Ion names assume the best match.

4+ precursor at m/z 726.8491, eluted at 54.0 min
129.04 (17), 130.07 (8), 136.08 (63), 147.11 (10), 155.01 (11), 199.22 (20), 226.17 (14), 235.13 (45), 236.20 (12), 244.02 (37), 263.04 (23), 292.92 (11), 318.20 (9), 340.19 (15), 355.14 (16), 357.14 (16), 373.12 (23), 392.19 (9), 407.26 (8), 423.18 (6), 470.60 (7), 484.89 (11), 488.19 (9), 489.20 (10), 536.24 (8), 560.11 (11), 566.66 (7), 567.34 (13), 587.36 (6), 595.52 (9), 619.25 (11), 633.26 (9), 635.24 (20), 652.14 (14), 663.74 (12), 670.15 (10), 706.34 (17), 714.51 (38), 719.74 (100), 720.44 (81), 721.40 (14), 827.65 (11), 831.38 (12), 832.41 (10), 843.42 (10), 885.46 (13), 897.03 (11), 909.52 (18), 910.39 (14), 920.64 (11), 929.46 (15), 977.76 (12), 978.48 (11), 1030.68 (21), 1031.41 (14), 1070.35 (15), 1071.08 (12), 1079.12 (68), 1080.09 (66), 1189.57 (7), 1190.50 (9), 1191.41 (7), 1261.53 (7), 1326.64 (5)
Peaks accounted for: 129.04 is y1-H2O, 136.08 is Y immonium, 147.11 is y1, 235.13 is a2, 263.04 is b2, 318.20 is y3, 392.19 is b3, 423.18 is b7^2, 488.19 is y5, 489.20 is b4-NH3, 595.52 is y11^2, 619.25 is y6, 635.24 is b5, 706.34 is y7, 719.74 is y20^3, 720.44 is y13^2, 843.42 is y8, 885.46 is b8-NH3, 909.52 is y16^2, 1030.68 is y19^2, 1031.41 is b18^2, 1079.12 is y20^2, 1189.57 is y11, 1326.64 is y12
Candidate: VYENEIPGGQYTNLHFQAHSMGLGNK (confidence 0.99)
Modified residues: none | Measured neutral mass: 2903.367 Da

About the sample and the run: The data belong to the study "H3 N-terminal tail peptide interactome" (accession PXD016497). Sample origin: Xenopus laevis. Recorded for this sample: material: egg extract; extract: biotinylated H3.3 N-terminal tail peptide pull-down, streptavidin beads. Protein cleavage by trypsin. Mass spectrometer Orbitrap Fusion, fragmentation HCD. Expect fragment mass errors of up to 0.5 m/z.